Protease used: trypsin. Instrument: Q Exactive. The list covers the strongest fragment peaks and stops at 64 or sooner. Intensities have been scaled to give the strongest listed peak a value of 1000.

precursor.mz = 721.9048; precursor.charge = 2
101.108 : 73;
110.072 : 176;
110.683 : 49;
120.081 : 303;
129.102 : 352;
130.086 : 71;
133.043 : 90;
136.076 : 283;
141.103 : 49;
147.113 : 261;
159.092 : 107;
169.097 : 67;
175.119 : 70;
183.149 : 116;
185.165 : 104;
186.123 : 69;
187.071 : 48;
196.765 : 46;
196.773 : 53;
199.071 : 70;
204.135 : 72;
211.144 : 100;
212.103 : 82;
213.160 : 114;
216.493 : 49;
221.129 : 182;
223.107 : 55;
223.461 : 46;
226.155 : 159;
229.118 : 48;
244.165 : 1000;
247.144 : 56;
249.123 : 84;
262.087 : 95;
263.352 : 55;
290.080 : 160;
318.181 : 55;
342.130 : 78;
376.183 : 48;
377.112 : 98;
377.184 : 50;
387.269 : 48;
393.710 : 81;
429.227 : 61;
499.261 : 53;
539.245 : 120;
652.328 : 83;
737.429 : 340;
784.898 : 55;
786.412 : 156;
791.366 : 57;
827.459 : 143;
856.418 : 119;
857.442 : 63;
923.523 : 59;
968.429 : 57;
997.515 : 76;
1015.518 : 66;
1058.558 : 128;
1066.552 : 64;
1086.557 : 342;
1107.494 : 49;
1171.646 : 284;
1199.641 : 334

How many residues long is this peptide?
Residue count: 13.

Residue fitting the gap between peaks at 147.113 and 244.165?
The gap amounts to 97.052; the matching residue is proline (P) at residue mass 97.053.

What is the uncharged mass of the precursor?
1441.795 Da, where the mass equals 2 times (m/z − 1.00728).

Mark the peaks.
244.165	y_2
129.102	y_1-H2O
1086.557	b_10
1199.641	b_11
1171.646	a_11
136.076	imm. Y
147.113	y_1
226.155	y_2-H2O
786.412	b_6
1058.558	a_10
393.710	b_6^2
997.515	b_9-H2O
101.108	imm. K
130.086	y_1-NH3
1015.518	b_9
857.442	b_7
429.227	b_7^2
499.261	b_9-H2O^2

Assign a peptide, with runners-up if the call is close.
* (pyro)-QRYEILAASAIPK (confidence 99%)

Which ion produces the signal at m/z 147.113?
m/z 147.113: y_1, the last residue (K), charge 1+.

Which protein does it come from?
Myosin heavy chain 11 (myh11a, A0A8C4HLP8), residues 726 to 738.